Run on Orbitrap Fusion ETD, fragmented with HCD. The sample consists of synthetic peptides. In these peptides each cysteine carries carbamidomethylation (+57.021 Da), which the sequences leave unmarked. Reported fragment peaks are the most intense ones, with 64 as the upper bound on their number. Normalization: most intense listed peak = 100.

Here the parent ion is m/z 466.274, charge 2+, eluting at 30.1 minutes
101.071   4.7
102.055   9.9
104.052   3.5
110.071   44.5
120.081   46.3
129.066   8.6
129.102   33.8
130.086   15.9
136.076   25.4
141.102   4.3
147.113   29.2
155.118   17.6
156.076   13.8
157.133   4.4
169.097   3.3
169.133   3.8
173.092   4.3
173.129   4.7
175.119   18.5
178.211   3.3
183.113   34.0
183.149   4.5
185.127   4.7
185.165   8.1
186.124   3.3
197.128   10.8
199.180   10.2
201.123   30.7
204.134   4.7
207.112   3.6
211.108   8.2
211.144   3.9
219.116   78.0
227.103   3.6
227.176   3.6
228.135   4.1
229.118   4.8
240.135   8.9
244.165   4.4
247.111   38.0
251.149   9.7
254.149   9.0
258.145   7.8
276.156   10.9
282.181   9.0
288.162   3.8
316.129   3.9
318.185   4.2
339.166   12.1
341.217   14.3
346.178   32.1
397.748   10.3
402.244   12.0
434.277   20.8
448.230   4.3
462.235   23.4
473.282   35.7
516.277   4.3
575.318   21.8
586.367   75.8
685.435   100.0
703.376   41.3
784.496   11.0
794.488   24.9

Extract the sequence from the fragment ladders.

The precursor at m/z 466.274, charge 2+, has a neutral mass of 930.533 Da.

We read the y series from the C-terminus, starting from water plus a proton (19.018):
y1 175.119: +156.101 = R
y3 402.244: +227.125 = a gap that may be A + R, or L/I + N, or Q + V (this step gives no order)
y4 473.282: +71.038 = A
y5 586.367: +113.085 = L/I
y6 685.435: +99.068 = V
y7 784.496: +99.061 = V
MH+ - last y ion: 147.04 = M(+15.99)

From the N-terminus, the b series, with one proton (1.007) as its origin:
b2 247.111: +246.104 = a gap that may be M(+15.99) + V (this step gives no order)
b3 346.178: +99.067 = V

Combined: M(ox)VVLA[gap 227.125]R. These steps give only the mass of each gap. L = Leu or Ile.

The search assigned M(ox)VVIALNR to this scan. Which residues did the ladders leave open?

LN accounts for the 227.125 gap (calc. 227.127).
The whole peptide comes to 930.532 Da, against 930.533 measured.

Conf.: 99%
Marked peaks: 104.052: imm(M), 175.119: y1, 183.113: b2-CH4SO, 219.116: a2, 247.111: b2, 282.181: b3-CH4SO, 318.185: a3, 346.178: b3, 402.244: y3, 434.277: parent-CH4SO 2+, 473.282: y4, 586.367: y5, 685.435: y6, 784.496: y7